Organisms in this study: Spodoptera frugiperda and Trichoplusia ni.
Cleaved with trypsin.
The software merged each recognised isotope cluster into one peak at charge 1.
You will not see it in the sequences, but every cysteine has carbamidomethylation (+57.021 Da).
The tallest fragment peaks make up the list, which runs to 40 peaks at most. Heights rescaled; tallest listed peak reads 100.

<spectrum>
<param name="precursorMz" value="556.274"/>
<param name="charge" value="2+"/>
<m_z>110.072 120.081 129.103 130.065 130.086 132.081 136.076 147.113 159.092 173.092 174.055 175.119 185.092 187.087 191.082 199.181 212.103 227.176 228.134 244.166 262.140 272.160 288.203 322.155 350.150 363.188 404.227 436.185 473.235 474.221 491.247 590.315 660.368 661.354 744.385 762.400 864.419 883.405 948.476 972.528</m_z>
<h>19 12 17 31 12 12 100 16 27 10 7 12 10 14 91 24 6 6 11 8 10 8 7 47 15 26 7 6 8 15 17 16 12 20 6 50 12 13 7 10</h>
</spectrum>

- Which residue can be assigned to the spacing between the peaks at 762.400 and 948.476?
  Gap 186.076: tryptophan (W), residue mass 186.079.

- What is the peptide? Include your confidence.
  YWTAVQTDK
Certainty: 0.99
Not ruled out: none in contention

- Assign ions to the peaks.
  129.103 is y1-H2O | 130.086 is y1-NH3 | 136.076 is Y immonium | 147.113 is y1 | 159.092 is W immonium | 173.092 is internal TA | 228.134 is internal VQ | 262.140 is y2 | 272.160 is internal TAV | 322.155 is a2 | 350.150 is b2 | 363.188 is y3 | 473.235 is y4-H2O | 474.221 is y4-NH3 | 491.247 is y4 | 590.315 is y5 | 661.354 is y6 | 744.385 is y7-H2O | 762.400 is y7 | 948.476 is y8

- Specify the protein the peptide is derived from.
  Ecdysteroid-phosphate phosphatase (SFRICE_004568, A0A2H1V2K6, Spodoptera frugiperda), residues 416 to 424 (not unique: other genes encoding it, 2).

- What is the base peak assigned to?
  At m/z 136.076: Y immonium, corresponding to the immonium ion of tyrosine.

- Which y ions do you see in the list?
  y1, y2, y3, y4, y5, y6, y7 and y8.